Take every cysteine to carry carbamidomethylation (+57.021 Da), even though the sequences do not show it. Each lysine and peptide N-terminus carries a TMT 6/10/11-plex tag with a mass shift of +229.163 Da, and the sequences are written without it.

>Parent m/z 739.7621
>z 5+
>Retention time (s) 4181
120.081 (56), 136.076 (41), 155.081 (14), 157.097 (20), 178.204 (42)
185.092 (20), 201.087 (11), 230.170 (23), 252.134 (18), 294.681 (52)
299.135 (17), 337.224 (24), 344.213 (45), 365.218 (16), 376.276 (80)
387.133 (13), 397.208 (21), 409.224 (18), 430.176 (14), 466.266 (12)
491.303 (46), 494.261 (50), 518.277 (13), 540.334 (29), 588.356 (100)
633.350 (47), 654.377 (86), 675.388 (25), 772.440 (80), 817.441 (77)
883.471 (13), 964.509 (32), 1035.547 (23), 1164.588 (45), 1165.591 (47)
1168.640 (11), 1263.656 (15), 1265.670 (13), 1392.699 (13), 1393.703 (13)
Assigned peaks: 120.081 immonium F | 136.076 immonium Y | 155.081 internal-PG | 157.097 internal-PS-CO | 185.092 internal-PS | 201.087 internal-AE | 230.170 cleaved tag | 252.134 internal-PPG | 294.681 y3^2 | 299.135 internal-PSN | 344.213 b1 | 365.218 internal-PPGI | 376.276 y1 | 397.208 internal-PGIE | 491.303 y2 | 494.261 internal-PPGIE | 540.334 b3 | 588.356 y3 | 633.350 y10^2 | 654.377 b4 | 675.388 y4 | 772.440 y5 | 817.441 b5 | 883.471 y6-H2O | 964.509 b6 | 1035.547 b7 | 1164.588 b8 | 1165.591 b8+i | 1168.640 y9 | 1263.656 b9 | 1392.699 b10 | 1393.703 b10+i
Interpretation: NPVNYFAEVEQMAFDPSNM(+15.99)PPGIEPSPDK
Estimated probability: 0.55
Close rivals: NPVNYFAEVEQM(+15.99)AFDPSNMPPGIEPSPDK, 0.45
Species: Mus musculus

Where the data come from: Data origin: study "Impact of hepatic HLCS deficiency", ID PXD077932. Sample origin: Mus musculus. Recorded for this sample: run type: fraction series; material: liver; genotype: Hlcs floxed; time: 24 h fasted; tmt mix: eGFP-injected control and iCre-injected Hlcs liver knockout; fraction: 2. Digested with trypsin. MS instrument: Orbitrap Fusion Lumos | fragmentation: HCD.